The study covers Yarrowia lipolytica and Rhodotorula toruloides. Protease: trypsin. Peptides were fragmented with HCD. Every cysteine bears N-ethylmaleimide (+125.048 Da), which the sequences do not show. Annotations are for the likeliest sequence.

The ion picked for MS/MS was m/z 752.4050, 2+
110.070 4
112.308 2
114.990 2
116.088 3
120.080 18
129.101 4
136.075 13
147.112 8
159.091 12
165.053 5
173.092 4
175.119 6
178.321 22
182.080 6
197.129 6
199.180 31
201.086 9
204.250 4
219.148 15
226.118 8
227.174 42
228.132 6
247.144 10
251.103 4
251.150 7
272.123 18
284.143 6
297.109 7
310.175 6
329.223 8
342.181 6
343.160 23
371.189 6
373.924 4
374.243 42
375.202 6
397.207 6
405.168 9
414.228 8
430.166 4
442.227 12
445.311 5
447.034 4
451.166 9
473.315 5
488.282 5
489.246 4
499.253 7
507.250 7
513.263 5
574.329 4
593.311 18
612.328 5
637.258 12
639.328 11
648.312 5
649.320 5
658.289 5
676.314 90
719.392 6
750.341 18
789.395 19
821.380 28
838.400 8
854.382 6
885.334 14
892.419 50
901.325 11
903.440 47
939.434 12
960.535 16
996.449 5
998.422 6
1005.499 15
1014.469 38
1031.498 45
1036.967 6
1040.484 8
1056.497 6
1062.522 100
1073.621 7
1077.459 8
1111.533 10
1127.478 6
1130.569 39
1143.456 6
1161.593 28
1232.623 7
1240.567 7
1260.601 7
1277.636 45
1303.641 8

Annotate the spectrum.
- 147.112: y1
- 676.314: y6
- 789.395: y7
- 903.440: y8
- 1031.498: y9
- 1130.569: y10
- 1277.636: y11
- 639.328: y11(2+)
- 227.174: b2
- 374.243: b3
- 473.315: b4
- 129.101: y1-H2O
- 1014.469: y9-NH3
- 507.250: y9-H2O(2+)
- 1260.601: y11-NH3
- 199.180: a2
- 375.202: internal FVQ
- 488.282: internal LFVQ
- 489.246: internal FVQN
- 120.080: imm F

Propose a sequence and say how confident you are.
ILFVQNLPDDTTK
Confidence: 99%
Close rivals: none
Probable second peptide in the scan: AEAAVGIAALSEMDR/2 at m/z 752.38, with y1 175.119, b2 201.086, b3 272.123, b4 343.160, b5 442.227, b6 499.253, y5 637.258, y6 750.341, y7 821.380, y8 892.419, y9 1005.499, y10 1062.522, y11 1161.593, y12 1232.623